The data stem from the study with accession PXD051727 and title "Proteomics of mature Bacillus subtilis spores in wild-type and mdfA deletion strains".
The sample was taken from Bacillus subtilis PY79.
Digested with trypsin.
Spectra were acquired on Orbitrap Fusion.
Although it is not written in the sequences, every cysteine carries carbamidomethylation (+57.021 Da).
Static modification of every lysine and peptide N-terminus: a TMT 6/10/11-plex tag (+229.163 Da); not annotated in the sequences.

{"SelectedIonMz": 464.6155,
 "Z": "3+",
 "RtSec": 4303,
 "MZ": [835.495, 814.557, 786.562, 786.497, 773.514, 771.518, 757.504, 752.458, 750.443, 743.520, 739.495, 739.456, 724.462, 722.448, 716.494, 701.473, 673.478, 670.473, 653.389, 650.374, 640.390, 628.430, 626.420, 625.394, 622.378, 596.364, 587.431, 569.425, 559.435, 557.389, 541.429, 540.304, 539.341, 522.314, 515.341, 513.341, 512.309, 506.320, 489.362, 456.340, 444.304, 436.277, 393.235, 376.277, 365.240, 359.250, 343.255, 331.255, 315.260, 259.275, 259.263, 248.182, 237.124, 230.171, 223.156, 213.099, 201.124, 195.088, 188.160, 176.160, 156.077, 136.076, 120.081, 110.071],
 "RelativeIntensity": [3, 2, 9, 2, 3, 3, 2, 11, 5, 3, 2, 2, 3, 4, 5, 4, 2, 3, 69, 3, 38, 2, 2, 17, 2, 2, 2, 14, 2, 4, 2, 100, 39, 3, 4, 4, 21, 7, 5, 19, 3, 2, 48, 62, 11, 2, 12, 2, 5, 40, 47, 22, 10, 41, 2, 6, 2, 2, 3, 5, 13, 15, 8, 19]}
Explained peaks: 376.28 -> y1 +K, 539.34 -> y2 +Y, 640.39 -> y3 +T, 739.46 -> y4 +V, 393.24 -> b1 +Y, 540.30 -> b2 +F, 653.39 -> b3 +L, 752.46 -> b4 +V, 359.25 -> y1-NH3, 522.31 -> y2-NH3, 622.38 -> y3-H2O, 835.50 -> b5-H2O, 365.24 -> a1, 512.31 -> a2, 625.39 -> a3, 724.46 -> a4, 201.12 -> int. VT, 120.08 -> immonium F, 136.08 -> immonium Y, 230.17 -> tag ion
Leading candidate: YFLVTYK
Assignment confidence: secure
Modifications: only the fixed ones
Explained intensity: 61%
Backbone bonds with an ion: 6 of 6
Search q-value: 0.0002
From protein: Tyrosine--tRNA ligase 1 (tyrS1, P22326)
Protein's organism: Bacillus subtilis